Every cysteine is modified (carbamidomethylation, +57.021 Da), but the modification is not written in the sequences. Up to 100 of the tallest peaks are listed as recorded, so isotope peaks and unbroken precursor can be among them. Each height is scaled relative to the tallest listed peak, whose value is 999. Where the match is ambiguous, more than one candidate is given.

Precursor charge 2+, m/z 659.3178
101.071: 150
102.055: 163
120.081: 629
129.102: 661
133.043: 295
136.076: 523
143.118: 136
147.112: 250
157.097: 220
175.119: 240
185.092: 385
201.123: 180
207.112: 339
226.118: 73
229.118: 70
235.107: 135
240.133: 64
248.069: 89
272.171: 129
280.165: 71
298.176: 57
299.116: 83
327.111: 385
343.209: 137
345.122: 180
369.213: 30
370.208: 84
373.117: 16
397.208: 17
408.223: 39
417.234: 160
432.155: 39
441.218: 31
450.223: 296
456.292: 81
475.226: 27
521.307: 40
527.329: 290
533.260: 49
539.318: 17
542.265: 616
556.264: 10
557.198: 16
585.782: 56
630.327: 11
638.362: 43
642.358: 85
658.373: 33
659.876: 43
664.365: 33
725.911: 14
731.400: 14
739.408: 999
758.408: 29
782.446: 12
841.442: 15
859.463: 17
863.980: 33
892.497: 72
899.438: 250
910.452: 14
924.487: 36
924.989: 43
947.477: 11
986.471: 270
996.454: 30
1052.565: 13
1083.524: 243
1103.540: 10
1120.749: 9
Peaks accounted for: 175.119 -> y1, 272.171 -> y2, 343.209 -> y3, 456.292 -> y4, 527.329 -> y5, 642.358 -> y6, 739.408 -> y7, 370.208 -> y7^2, 899.438 -> y8, 450.223 -> y8^2, 986.471 -> y9, 1083.524 -> y10, 542.265 -> y10^2, 585.782 -> y11^2, 235.107 -> b2, 441.218 -> y8-H2O^2, 533.260 -> y10-H2O^2, 207.112 -> a2, 157.097 -> internal SP-CO, 185.092 -> internal SP, 248.069 -> internal SC, 327.111 -> internal PSC-H2O, 345.122 -> internal PSC, 373.117 -> internal CPD, 397.208 -> internal PDAL, 432.155 -> internal SPSC, 557.198 -> internal PSCPD, 120.081 -> immonium F, 133.043 -> immonium C(cam)
Putative IDs:
- FSPSCPDALAPR: 99%
Calculated mass: 1316.6183 Da
Mass error: +2.1 ppm
Share of listed intensity explained: 66%
Bonds covered: 11 of 11
Neutral mass: 1316.621 Da
Order not fixed by the main ion series: none

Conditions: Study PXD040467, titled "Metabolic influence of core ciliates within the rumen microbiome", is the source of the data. The sample was prepared from Bos taurus. Sample conditions: material: rumen fluid; extract: SDS lysate, in-gel tryptic digest. Digest: trypsin. Data were collected on Q Exactive HF.